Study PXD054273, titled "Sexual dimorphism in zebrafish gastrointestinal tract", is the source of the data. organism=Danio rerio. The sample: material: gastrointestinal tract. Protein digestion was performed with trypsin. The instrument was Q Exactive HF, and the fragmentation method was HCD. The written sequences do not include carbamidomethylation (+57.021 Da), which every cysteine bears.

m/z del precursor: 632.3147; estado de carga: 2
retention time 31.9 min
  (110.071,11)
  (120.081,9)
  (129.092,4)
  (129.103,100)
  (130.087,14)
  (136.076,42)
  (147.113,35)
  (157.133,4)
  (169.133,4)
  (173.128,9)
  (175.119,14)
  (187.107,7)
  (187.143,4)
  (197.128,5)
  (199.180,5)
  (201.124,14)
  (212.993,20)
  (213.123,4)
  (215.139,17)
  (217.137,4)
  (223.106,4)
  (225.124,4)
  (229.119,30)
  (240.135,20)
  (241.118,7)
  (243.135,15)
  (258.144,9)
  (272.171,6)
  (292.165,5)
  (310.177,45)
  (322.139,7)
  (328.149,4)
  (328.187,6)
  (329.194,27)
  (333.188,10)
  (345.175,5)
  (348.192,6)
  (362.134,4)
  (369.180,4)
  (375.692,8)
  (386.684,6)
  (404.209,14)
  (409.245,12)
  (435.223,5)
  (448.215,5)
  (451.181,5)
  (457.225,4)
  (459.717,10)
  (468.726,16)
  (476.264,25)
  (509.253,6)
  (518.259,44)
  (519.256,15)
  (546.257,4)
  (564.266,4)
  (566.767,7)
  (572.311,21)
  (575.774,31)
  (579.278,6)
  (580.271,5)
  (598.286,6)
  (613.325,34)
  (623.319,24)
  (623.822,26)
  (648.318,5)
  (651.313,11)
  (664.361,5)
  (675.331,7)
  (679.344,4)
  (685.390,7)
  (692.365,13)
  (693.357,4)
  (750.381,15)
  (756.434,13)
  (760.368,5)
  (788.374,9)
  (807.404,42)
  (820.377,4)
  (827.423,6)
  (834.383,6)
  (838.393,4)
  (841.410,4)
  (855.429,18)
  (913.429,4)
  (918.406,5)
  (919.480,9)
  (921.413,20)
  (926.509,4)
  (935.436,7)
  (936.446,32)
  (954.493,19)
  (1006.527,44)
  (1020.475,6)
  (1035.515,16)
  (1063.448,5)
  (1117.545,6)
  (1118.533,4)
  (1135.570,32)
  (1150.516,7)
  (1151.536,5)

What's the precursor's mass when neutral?
Result 1262.615 Da; calc: (m/z − 1.00728) × 2.

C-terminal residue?
Arginine [R].

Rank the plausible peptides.
IDVEGHHFGPR
Confidence: high

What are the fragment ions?
imm(H) = 110.071, imm(F) = 120.081, y1 = 175.119, a2 = 201.124, b2 = 229.119, y2 = 272.171, b3-H2O = 310.177, b3 = 328.187, y3 = 329.194, y6^2 = 375.692, y7^2 = 404.209, b4 = 457.225, y8-H2O^2 = 459.717, y8^2 = 468.726, y4 = 476.264, y9-H2O^2 = 509.253, y9^2 = 518.259, y10-H2O^2 = 566.767, y10^2 = 575.774, y5 = 613.325, precursor-H2O^2 = 623.319, precursor-H2O^2 M+1 = 623.822, b6 = 651.313, y6 = 750.381, b7 = 788.374, y7 = 807.404, b8 = 935.436, y8 = 936.446, y9 = 1035.515
Another precursor seems to contribute: KESYAIYVYK (2+), giving y1 = 147.113, b2 = 258.144, b3 = 345.175, y3 = 409.245, y4 = 572.311, b5 = 579.278, y5 = 685.390, b6 = 692.365, y6 = 756.434, b7 = 855.429, b8 = 954.493, y8 = 1006.527, y9 = 1135.570